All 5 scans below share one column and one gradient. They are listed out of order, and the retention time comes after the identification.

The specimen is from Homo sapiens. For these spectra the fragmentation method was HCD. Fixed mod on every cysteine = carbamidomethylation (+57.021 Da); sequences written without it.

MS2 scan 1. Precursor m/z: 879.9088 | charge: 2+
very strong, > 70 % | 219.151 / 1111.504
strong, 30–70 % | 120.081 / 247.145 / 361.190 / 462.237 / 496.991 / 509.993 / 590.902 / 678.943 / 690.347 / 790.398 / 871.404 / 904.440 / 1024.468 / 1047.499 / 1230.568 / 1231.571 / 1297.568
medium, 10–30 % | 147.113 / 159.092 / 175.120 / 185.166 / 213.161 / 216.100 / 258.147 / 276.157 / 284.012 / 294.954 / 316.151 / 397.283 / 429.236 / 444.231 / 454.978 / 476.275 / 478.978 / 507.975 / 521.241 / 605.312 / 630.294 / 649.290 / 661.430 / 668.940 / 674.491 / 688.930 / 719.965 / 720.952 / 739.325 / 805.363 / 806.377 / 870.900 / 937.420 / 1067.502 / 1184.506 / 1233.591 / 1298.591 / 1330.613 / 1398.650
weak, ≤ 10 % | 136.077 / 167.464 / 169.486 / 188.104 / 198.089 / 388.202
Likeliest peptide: FVNTWSSM(ox)GQETVEK
Probability correct: 0.99
Fragment assignments:
147.113,y1
276.157,y2
476.275,y4
605.312,y5
790.398,y7
1024.468,y9
1111.504,y10
1297.568,y11
649.290,y11^2+
806.377,y14^2+
247.145,b2
361.190,b3
462.237,b4
258.147,y2-H2O
1047.499,y10-CH4SO
444.231,b4-H2O
805.363,b7-NH3
219.151,a2
870.900,parent-H2O^2+
871.404,parent-NH3^2+
188.104,NT-CO internal
198.089,NT-H2O internal
216.100,NT internal
120.081,immonium F
159.092,immonium W
Eluted at 42.4 min

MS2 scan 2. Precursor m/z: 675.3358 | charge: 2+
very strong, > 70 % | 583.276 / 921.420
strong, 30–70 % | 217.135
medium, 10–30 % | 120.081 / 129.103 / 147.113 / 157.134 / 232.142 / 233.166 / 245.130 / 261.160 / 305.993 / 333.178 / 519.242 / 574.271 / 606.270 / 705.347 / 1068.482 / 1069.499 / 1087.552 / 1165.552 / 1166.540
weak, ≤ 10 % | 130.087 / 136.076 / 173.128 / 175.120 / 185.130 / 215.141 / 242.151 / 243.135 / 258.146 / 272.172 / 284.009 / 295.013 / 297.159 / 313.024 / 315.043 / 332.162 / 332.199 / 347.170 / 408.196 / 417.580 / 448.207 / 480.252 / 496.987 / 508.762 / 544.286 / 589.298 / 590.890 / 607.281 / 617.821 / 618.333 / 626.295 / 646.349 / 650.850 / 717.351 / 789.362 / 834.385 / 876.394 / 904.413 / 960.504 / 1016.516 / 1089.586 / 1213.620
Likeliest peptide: LAPFSEVSADGEK
Probability correct: 0.99
Fragment assignments:
147.113,y1
333.178,y3
448.207,y4
519.242,y5
606.270,y6
705.347,y7
834.385,y8
921.420,y9
1068.482,y10
1165.552,y11
583.276,y11^2+
185.130,b2
129.103,y1-H2O
130.087,y1-NH3
258.146,y2-H2O
574.271,y11-H2O^2+
157.134,a2
217.135,PF-CO internal
245.130,PF internal
332.162,PFS internal
120.081,immonium F
Eluted at 40.0 min

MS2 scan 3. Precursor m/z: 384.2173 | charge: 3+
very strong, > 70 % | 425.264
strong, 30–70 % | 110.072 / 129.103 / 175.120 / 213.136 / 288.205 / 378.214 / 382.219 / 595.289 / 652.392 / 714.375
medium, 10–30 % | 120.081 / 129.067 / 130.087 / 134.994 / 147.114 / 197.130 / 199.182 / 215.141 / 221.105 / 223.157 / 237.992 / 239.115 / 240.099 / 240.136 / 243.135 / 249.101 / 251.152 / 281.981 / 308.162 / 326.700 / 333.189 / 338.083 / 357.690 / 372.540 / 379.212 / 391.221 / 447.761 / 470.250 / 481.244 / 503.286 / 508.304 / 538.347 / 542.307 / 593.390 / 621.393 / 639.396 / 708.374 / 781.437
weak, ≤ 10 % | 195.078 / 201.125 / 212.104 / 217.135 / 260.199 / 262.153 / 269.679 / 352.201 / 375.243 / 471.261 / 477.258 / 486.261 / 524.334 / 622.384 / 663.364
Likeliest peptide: QQLENIHLR
Probability correct: 0.99
Fragment assignments:
175.120,y1
288.205,y2
425.264,y3
213.136,y3^2+
538.347,y4
269.679,y4^2+
652.392,y5
326.700,y5^2+
781.437,y6
391.221,y6^2+
447.761,y7^2+
382.219,y6-H2O^2+
503.286,y8-NH3^2+
239.115,b2-H2O
240.099,b2-NH3
352.201,b3-H2O
481.244,b4-H2O
595.289,b5-H2O
708.374,b6-H2O
378.214,parent-H2O^3+
215.141,LE-CO internal
223.157,IH-CO internal
243.135,LE internal
251.152,IH internal
110.072,immonium H
Eluted at 33.7 min

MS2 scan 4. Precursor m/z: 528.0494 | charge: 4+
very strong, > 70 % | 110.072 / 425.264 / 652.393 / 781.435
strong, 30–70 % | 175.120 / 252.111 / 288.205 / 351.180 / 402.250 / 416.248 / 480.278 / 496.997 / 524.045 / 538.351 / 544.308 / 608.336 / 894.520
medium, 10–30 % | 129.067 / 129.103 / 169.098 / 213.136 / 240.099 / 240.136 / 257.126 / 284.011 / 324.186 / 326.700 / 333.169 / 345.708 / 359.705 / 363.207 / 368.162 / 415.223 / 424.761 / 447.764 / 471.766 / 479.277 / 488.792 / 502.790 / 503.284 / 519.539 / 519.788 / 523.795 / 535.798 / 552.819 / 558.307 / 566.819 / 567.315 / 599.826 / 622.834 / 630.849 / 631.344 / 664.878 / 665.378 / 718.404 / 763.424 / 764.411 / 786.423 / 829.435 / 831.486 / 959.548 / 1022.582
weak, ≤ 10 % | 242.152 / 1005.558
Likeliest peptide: HNVKPAALQQQLENIHLR
Probability correct: 0.99
Fragment assignments:
175.120,y1
288.205,y2
425.264,y3
213.136,y3^2+
538.351,y4
652.393,y5
326.700,y5^2+
781.435,y6
894.520,y7
447.764,y7^2+
1022.582,y8
252.111,b2
351.180,b3
479.277,b4
324.186,b6^2+
718.404,b7
359.705,b7^2+
831.486,b8
416.248,b8^2+
959.548,b9
480.278,b9^2+
544.308,b10^2+
363.207,b10^3+
608.336,b11^2+
664.878,b12^2+
786.423,b14^2+
763.424,y6-H2O
764.411,y6-NH3
1005.558,y8-NH3
502.790,y8-H2O^2+
503.284,y8-NH3^2+
566.819,y9-H2O^2+
567.315,y9-NH3^2+
630.849,y10-H2O^2+
631.344,y10-NH3^2+
333.169,b3-H2O
471.766,b9-NH3^2+
535.798,b10-NH3^2+
599.826,b11-NH3^2+
523.795,parent-NH3^4+
169.098,PA internal
240.136,PAA internal
242.152,LQ internal
257.126,QQ internal
110.072,immonium H
524.045,parent-NH3^4+ isotope
665.378,b12^2+ isotope
Eluted at 42.8 min

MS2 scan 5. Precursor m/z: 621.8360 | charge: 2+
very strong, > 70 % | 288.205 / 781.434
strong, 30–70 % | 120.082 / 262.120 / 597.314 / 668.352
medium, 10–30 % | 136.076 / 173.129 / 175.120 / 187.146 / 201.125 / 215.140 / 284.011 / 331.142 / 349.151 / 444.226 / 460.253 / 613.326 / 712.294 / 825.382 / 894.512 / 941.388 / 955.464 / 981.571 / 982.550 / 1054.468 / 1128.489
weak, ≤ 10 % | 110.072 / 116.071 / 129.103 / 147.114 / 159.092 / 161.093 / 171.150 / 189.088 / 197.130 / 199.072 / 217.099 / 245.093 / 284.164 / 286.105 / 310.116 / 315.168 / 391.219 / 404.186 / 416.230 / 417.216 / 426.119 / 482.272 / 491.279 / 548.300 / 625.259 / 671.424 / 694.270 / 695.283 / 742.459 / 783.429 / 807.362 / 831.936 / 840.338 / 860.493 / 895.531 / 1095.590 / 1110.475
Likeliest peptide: FNSILAHGDLR
Probability correct: 0.99
Fragment assignments:
175.120,y1
288.205,y2
460.253,y4
597.314,y5
668.352,y6
781.434,y7
391.219,y7^2+
894.512,y8
491.279,y9^2+
1095.590,y10
548.300,y10^2+
262.120,b2
349.151,b3
783.429,b7
955.464,b9
482.272,y9-H2O^2+
245.093,b2-NH3
331.142,b3-H2O
444.226,b4-H2O
613.326,parent-NH3^2+
173.129,SI-CO internal
201.125,SI internal
310.116,HGD internal
315.168,NSI internal
110.072,immonium H
120.082,immonium F
Eluted at 54.5 min